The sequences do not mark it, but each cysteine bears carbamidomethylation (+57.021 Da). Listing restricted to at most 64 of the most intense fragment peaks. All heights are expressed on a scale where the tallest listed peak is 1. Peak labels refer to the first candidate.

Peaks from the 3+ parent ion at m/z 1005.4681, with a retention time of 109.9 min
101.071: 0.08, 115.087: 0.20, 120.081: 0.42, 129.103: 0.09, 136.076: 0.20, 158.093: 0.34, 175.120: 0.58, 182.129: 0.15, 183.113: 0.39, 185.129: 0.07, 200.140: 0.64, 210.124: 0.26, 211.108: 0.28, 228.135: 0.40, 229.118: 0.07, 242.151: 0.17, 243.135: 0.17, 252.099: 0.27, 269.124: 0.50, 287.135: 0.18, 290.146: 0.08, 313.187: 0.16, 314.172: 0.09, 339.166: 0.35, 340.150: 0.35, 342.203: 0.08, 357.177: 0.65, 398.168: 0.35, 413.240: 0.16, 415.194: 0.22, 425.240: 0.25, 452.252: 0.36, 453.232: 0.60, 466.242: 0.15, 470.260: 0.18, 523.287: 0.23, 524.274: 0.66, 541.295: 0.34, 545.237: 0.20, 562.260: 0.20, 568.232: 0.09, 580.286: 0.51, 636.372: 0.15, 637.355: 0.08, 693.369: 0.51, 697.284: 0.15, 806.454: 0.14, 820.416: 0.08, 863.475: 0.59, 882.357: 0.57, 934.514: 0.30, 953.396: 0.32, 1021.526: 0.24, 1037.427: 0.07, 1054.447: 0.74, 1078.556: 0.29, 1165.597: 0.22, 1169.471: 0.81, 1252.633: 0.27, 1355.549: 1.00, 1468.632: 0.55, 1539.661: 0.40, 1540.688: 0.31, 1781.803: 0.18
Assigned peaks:
y1+	175.120
y2+	290.146
y4+	568.232
y5+	697.284
y7+	882.357
y8+	953.396
y9+	1054.447
y10+	1169.471
y11+	1355.549
y12+	1468.632
y1-NH3+	158.093
y9-NH3+	1037.427
immonium Q	101.071
immonium Y	136.076
Likeliest peptide: YSAN[+0.9840]VMVDGKPVNLGLWDTAGQEDYDR
Probability: 45%
Alternative assignments: YSANVMVDGKPVN[+0.9840]LGLWDTAGQEDYDR (40%); YSANVMVDGKPVNLGLWDTAGQEDYDR isolated at M+1 (5%)
Neutral mass: 3013.382 Da

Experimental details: The biological source of the sample is Homo sapiens. The study identifies the protein content of purified human centrosomes. Two independently prepared centrosome fractions were analysed by nanoLC-MS/MS and their protein contents compared. Centrosomes purified from human material in two independent preparations; proteins analysed by nanoLC-MS/MS on a Q Exactive. Experimental condition: material: purified centrosomes; extract: centrosome fraction; method: nanoLC-MS/MS, Q Exactive. Fragmentation | HCD.